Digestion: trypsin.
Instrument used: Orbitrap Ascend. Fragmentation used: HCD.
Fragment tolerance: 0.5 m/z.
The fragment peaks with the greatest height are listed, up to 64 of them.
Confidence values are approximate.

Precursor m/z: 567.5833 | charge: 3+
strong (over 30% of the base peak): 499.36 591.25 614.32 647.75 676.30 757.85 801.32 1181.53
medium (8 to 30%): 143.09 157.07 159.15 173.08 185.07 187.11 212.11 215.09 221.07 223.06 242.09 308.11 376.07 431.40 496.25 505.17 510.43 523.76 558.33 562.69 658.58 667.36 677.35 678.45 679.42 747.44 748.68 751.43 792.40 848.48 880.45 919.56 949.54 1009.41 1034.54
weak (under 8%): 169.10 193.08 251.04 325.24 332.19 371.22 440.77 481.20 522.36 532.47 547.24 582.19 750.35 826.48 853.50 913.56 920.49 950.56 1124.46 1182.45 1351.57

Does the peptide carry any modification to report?
Reportable modification: yes; a heavy SILAC label on R15.

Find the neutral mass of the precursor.
1699.728 Da; that is (m/z − 1.00728) times 3.

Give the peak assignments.
* 185.07 = y(1)
* 242.09 = y(2)
* 371.22 = y(3)
* 499.36 = y(4)
* 614.32 = y(5)
* 751.43 = y(6)
* 880.45 = y(7)
* 440.77 = y(7)^2+
* 1009.41 = y(8)
* 505.17 = y(8)^2+
* 1124.46 = y(9)
* 562.69 = y(9)^2+
* 1181.53 = y(10)
* 591.25 = y(10)^2+
* 647.75 = y(11)^2+
* 1351.57 = y(12)
* 676.30 = y(12)^2+
* 757.85 = y(13)^2+
* 801.32 = y(14)^2+
* 187.11 = b(2)
* 481.20 = y(4)-H2O
* 496.25 = y(8)-H2O^2+
* 582.19 = y(10)-H2O^2+
* 667.36 = y(12)-H2O^2+
* 792.40 = y(14)-H2O^2+
* 169.10 = b(2)-H2O
* 332.19 = b(3)-H2O
* 159.15 = a(2)
* 1182.45 = y(10) iso1

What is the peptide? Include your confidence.
VSYGIGDEEHDQEGR(+10), probability 0.99

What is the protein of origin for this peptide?
DNA repair nuclease/redox regulator APEX1 (APEX1, P27695), residues 142 to 156.

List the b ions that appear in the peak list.
b2.